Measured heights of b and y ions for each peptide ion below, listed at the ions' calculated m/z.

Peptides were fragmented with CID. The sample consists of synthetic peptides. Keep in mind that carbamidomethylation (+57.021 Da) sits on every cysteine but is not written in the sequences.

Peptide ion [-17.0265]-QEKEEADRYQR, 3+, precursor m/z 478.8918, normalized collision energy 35
```
- pk 175.119 60 <y1>
- pk 241.082 50 <b2>
- pk 303.178 100 <y2>
- pk 311.675 959 <y4^2>
- pk 369.177 490 <b3>
- pk 404.707 999 <y6^2>
- pk 407.167 10 <b7^2>
- pk 466.241 360 <y3>
- pk 469.228 539 <y7^2>
- pk 485.217 20 <b8^2>
- pk 498.219 130 <b4>
- pk 533.749 909 <y8^2>
- pk 566.749 20 <b9^2>
- pk 597.797 140 <y9^2>
- pk 622.342 30 <y4>
- pk 627.262 150 <b5>
- pk 630.778 60 <b10^2>
- pk 698.299 40 <b6>
- pk 813.326 110 <b7>
```

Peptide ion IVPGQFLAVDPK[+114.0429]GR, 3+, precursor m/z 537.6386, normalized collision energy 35
```
- pk 213.160 60 <b2>
- pk 286.169 10 <y4^2>
- pk 571.331 10 <y4>
- pk 699.878 999 <y12^2>
```

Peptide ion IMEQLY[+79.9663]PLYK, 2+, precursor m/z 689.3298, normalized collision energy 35
```
- pk 245.132 60 <b2>
- pk 310.176 30 <y2>
- pk 374.174 310 <b3>
- pk 382.175 20 <y5^2>
- pk 423.260 30 <y3>
- pk 438.717 110 <y6^2>
- pk 502.233 350 <b4>
- pk 520.313 749 <y4>
- pk 567.268 539 <y8^2>
- pk 615.317 490 <b5>
- pk 632.788 999 <y9^2>
- pk 763.343 839 <y5>
- pk 858.347 360 <b6>
- pk 876.427 639 <y6>
- pk 955.399 50 <b7>
- pk 1004.485 250 <y7>
- pk 1068.484 70 <b8>
- pk 1133.528 420 <y8>
- pk 1231.547 230 <b9>
- pk 1264.568 30 <y9>
```

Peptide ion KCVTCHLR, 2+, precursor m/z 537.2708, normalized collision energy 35
```
- pk 175.119 74 <y1>
- pk 288.203 63 <y2>
- pk 289.133 53 <b2>
- pk 343.674 42 <y5^2>
- pk 388.201 42 <b3>
- pk 393.208 32 <y6^2>
- pk 425.262 53 <y3>
- pk 450.215 21 <b7^2>
- pk 473.223 999 <y7^2>
- pk 489.249 74 <b4>
- pk 585.293 84 <y4>
- pk 649.280 11 <b5>
- pk 686.340 273 <y5>
- pk 785.409 294 <y6>
- pk 786.339 147 <b6>
- pk 899.423 63 <b7>
- pk 945.439 410 <y7>
```

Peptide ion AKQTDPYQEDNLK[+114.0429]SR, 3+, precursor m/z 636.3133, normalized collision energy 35
```
- pk 200.139 50 <b2>
- pk 262.151 160 <y2>
- pk 309.190 20 <y4^2>
- pk 328.198 50 <b3>
- pk 366.212 40 <y5^2>
- pk 402.698 30 <b7^2>
- pk 423.725 30 <y6^2>
- pk 429.246 60 <b4>
- pk 466.727 150 <b8^2>
- pk 488.246 50 <y7^2>
- pk 504.289 430 <y3>
- pk 531.249 90 <b9^2>
- pk 544.273 649 <b5>
- pk 552.276 70 <y8^2>
- pk 588.762 50 <b10^2>
- pk 617.373 190 <y4>
- pk 645.784 30 <b11^2>
- pk 682.334 999 <y10^2>
- pk 702.326 220 <b12^2>
- pk 731.416 170 <y5>
- pk 739.847 120 <y11^2>
- pk 790.371 180 <y12^2>
- pk 804.389 130 <b7>
- pk 823.394 140 <b13^2>
- pk 846.443 420 <y6>
- pk 854.400 230 <y13^2>
- pk 866.910 40 <b14^2>
- pk 932.447 60 <b8>
- pk 975.485 180 <y7>
- pk 1061.490 20 <b9>
- pk 1103.544 40 <y8>
- pk 1176.517 30 <b10>
- pk 1290.560 10 <b11>
```

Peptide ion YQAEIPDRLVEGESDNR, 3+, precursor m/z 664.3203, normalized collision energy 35
```
- pk 289.162 40 <y2>
- pk 292.129 110 <b2>
- pk 363.166 30 <b3>
- pk 491.221 20 <y4>
- pk 492.209 30 <b4>
- pk 543.783 20 <b9^2>
- pk 587.794 20 <y10^2>
- pk 593.317 40 <b10^2>
- pk 605.293 60 <b5>
- pk 677.285 40 <y6>
- pk 693.834 180 <y12^2>
- pk 750.870 150 <b13^2>
- pk 806.328 80 <y7>
- pk 814.897 170 <y14^2>
- pk 850.416 999 <y15^2>
- pk 851.900 270 <b15^2>
- pk 905.396 20 <y8>
- pk 914.445 10 <y16^2>
```

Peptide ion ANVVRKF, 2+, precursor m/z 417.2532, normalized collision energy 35
```
- pk 166.086 255 <y1>
- pk 186.087 705 <b2>
- pk 270.666 157 <b5^2>
- pk 275.179 20 <y4^2>
- pk 285.156 392 <b3>
- pk 294.181 98 <y2>
- pk 324.713 274 <y5^2>
- pk 334.714 392 <b6^2>
- pk 381.735 490 <y6^2>
- pk 384.224 509 <b4>
- pk 450.282 176 <y3>
- pk 540.325 842 <b5>
- pk 549.351 999 <y4>
- pk 648.419 607 <y5>
- pk 668.420 235 <b6>
```

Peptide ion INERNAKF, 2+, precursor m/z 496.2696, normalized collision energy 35
```
- pk 166.086 80 <y1>
- pk 228.134 100 <b2>
- pk 240.134 20 <y4^2>
- pk 257.143 20 <b4^2>
- pk 294.181 140 <y2>
- pk 314.164 10 <b5^2>
- pk 349.683 40 <b6^2>
- pk 357.177 60 <b3>
- pk 365.218 20 <y3>
- pk 382.706 50 <y6^2>
- pk 413.730 999 <b7^2>
- pk 439.728 150 <y7^2>
- pk 479.261 320 <y4>
- pk 513.278 30 <b4>
- pk 627.321 50 <b5>
- pk 635.362 90 <y5>
- pk 698.358 599 <b6>
- pk 764.405 150 <y6>
- pk 826.453 70 <b7>
- pk 878.448 30 <y7>
```

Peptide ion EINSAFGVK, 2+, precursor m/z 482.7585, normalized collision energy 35
```
- pk 147.113 279 <y1>
- pk 225.639 186 <y4^2>
- pk 243.134 163 <b2>
- pk 246.181 70 <y2>
- pk 303.203 883 <y3>
- pk 304.674 116 <y6^2>
- pk 357.177 46 <b3>
- pk 361.695 674 <y7^2>
- pk 418.237 23 <y8^2>
- pk 444.209 46 <b4>
- pk 450.271 999 <y4>
- pk 521.308 813 <y5>
- pk 608.340 790 <y6>
- pk 722.383 767 <y7>
- pk 818.404 93 <b8>
- pk 835.467 23 <y8>
```